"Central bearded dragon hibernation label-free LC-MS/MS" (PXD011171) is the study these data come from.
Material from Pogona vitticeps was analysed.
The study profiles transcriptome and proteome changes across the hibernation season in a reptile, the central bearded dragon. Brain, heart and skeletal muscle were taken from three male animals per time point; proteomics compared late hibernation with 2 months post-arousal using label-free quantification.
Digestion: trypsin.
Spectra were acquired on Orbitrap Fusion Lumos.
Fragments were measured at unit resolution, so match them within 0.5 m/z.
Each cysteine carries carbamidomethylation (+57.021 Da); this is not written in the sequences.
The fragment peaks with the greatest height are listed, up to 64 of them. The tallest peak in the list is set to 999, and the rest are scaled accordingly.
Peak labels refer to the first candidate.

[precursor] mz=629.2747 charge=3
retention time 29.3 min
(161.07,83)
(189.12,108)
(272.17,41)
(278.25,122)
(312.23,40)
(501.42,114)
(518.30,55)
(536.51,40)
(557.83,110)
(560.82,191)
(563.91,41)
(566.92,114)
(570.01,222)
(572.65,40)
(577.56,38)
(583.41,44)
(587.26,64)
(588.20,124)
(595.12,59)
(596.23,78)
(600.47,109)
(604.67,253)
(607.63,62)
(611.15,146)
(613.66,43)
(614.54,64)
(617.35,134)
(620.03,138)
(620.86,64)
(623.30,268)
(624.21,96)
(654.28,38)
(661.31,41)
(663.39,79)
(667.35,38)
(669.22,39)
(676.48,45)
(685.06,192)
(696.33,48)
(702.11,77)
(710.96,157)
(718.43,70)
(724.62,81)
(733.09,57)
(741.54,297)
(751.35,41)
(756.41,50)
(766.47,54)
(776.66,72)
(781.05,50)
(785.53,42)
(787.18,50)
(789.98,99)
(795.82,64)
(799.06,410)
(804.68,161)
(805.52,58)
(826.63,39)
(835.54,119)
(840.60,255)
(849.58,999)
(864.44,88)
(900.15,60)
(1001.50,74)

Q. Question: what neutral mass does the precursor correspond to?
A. Take the m/z, subtract 1.00728, multiply what remains by 3, and you get 1884.802 Da.

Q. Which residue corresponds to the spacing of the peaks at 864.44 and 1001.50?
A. A residue mass of 137.06, that of histidine (H), matches the observed gap of 137.06.

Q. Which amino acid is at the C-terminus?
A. Lysine, symbol K.

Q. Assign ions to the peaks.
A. 161.07 a2 | 189.12 b2 | 272.17 b3-H2O | 278.25 y2 | 501.42 y8²⁺ | 518.30 b5 | 560.82 y9-H2O²⁺ or y14-H2O³⁺ | 566.92 y14³⁺ | 570.01 y9²⁺ | 600.47 y15³⁺ | 623.30 p-H2O³⁺ | 663.39 y5 | 685.06 y11²⁺ | 741.54 y12²⁺ | 789.98 y13-H2O²⁺ | 799.06 y13²⁺ | 804.68 b14²⁺ | 840.60 y14-H2O²⁺ | 849.58 y14²⁺ | 864.44 y7 | 900.15 y15²⁺ | 1001.50 y8

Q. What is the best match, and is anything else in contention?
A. STTDLDDHHSNRNDMK - 0.99

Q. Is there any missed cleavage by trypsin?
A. 1, namely after R12.

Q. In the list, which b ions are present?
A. b2, b5 and b14.

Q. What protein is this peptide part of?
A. LIM domain only protein 7 isoform X1 (LMO7, A0A6J0SS07), residues 1475 to 1490.

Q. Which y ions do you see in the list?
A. y2, y5, y7, y8, y9, y11, y12, y13, y14 and y15.